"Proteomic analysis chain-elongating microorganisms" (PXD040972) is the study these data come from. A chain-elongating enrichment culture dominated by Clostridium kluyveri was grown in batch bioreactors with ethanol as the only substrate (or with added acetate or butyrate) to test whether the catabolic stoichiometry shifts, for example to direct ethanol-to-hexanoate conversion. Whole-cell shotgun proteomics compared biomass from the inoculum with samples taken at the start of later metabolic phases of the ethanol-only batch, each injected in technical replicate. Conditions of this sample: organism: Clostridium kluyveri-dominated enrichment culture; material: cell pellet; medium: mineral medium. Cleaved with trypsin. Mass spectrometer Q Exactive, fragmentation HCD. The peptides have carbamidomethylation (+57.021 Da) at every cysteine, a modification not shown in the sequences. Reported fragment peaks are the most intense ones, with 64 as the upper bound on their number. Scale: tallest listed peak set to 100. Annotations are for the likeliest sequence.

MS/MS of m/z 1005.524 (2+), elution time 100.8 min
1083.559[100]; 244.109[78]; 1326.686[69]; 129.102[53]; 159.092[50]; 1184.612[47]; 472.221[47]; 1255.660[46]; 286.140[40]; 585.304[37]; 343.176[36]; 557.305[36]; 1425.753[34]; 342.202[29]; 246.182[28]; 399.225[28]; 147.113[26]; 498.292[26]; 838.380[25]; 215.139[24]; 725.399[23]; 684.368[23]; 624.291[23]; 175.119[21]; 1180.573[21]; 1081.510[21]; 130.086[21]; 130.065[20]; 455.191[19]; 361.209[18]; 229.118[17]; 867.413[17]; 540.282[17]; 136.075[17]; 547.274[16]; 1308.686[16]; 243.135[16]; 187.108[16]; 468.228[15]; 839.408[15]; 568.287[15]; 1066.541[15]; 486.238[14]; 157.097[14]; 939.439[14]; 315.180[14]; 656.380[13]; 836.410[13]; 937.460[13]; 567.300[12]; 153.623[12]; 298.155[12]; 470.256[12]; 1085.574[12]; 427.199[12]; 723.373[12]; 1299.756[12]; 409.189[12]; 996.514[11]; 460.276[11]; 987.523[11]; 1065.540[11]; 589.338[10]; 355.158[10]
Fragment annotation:
| m/z | ion |
|---|---|
| 129.102 | y1-H2O |
| 130.086 | y1-NH3 |
| 147.113 | y1 |
| 157.097 | internal GV |
| 159.092 | immonium W |
| 215.139 | internal EL-CO |
| 229.118 | internal VE |
| 243.135 | internal EL |
| 244.109 | b2 |
| 246.182 | y2 |
| 286.140 | internal GVE |
| 315.180 | a3 |
| 342.202 | internal VEL |
| 343.176 | b3 |
| 361.209 | y3 |
| 399.225 | internal GVEL |
| 460.276 | y4 |
| 472.221 | b4 |
| 557.305 | a5 |
| 567.300 | b5-H2O |
| 585.304 | b5 |
| 624.291 | internal PFNHQ |
| 656.380 | a6 |
| 684.368 | b6 |
| 725.399 | y6 |
| 996.514 | precursor-H2O++ |
| 1065.540 | y9-H2O |
| 1066.541 | y9-NH3 |
| 1083.559 | y9 |
| 1184.612 | y10 |
| 1255.660 | y11 |
| 1308.686 | y12-H2O |
| 1326.686 | y12 |
| 1425.753 | y13 |
Match: WGVELVAATPFNHQVDVK
Certainty: firm
Formula: C93H140N24O26; Calculated monoisotopic mass: 2009.0371 Da; Cleavages seen: 13 of 17; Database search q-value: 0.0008; Order not fixed by the main ion series: W1-G2, P10-N12, H13-Q14